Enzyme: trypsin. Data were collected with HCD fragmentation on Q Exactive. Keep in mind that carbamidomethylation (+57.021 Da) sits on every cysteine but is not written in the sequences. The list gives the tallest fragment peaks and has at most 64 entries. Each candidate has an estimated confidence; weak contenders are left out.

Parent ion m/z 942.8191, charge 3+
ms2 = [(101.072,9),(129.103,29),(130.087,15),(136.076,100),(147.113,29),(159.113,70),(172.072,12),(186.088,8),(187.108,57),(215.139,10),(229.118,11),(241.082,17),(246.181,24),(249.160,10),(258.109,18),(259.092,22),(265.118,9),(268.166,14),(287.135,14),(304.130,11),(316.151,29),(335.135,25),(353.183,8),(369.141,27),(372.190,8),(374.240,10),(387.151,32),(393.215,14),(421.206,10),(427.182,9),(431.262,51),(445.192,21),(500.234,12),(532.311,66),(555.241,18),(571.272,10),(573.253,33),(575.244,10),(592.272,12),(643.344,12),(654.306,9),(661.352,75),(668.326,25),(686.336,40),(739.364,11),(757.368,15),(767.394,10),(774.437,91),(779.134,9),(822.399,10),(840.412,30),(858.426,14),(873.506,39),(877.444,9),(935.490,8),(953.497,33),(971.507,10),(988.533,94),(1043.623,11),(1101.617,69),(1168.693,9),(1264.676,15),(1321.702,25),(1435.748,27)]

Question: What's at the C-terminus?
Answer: Lysine, i.e. K.

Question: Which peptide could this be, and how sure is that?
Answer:
1. SVEEQIATIYTGVNGYLDVLETGQVK - 0.99

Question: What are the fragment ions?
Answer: imm Q at 101.072, y1-H2O at 129.103, y1-NH3 at 130.087, imm Y at 136.076, y1 at 147.113, a2 at 159.113, internal NG at 172.072, internal GQ at 186.088, b2 at 187.108, internal TI at 215.139, internal VE at 229.118, internal EE-H2O at 241.082, y2 at 246.181, internal EQ at 258.109, internal EE at 259.092, internal YT at 265.118, internal TGQ at 287.135, b3 at 316.151, internal NGY at 335.135, internal EEQ-H2O at 369.141, internal TGVN at 372.190, y3 at 374.240, internal EEQ at 387.151, internal YTGV at 421.206, b4-H2O at 427.182, y4 at 431.262, b4 at 445.192, internal EEQI at 500.234, y5 at 532.311, b5-H2O at 555.241, b5 at 573.253, y6-H2O at 643.344, y6 at 661.352, b6-H2O at 668.326, b6 at 686.336, b7-H2O at 739.364, b7 at 757.368, y7 at 774.437, b8-H2O at 840.412, b8 at 858.426, y8 at 873.506, b9-H2O at 953.497, b9 at 971.507, y9 at 988.533, y10 at 1101.617, y11 at 1264.676, y12 at 1321.702, y13 at 1435.748